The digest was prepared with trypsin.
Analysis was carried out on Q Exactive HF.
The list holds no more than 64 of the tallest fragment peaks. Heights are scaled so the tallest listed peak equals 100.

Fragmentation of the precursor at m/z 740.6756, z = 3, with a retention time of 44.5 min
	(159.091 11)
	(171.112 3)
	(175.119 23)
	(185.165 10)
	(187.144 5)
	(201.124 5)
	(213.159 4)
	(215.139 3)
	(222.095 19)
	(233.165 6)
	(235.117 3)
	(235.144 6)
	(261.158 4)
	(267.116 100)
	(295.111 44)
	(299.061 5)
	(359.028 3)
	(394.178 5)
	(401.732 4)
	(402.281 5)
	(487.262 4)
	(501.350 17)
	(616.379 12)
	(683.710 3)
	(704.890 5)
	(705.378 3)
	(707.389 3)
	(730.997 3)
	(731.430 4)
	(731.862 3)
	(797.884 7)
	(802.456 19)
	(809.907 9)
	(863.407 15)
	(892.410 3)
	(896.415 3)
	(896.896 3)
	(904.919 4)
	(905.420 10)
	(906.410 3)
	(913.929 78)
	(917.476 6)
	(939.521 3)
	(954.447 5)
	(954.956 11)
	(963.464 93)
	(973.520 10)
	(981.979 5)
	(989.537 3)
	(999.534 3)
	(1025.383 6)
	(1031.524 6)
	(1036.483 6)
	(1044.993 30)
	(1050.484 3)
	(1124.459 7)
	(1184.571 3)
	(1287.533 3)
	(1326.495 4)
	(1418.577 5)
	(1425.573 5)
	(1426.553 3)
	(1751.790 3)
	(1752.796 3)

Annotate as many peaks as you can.
y1 +R at 175.119, y3 +VK at 402.281, y4 +V at 501.350, y5 +D at 616.379, y6 +W at 802.456, y6++ at 401.732, y7 +D at 917.476, y8 +N at 1031.524, y12++ at 797.884, y13++ +M at 863.407, y14++ +T at 913.929, y15++ +V at 963.464, y16++ +Y at 1044.993, b2 +MY at 295.111, b3 +V at 394.178, b11 at 1418.577, y11-NH3++ at 731.862, y14-H2O++ at 904.919, y14-NH3++ at 905.420, y15-H2O++ at 954.447, y15-NH3++ at 954.956, y16-NH3++ at 1036.483, a2 at 267.116, int VT at 201.124, Imm-W at 159.091

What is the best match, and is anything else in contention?
MYVTMDRYENDWDVVKR
ID confidence: high, 99%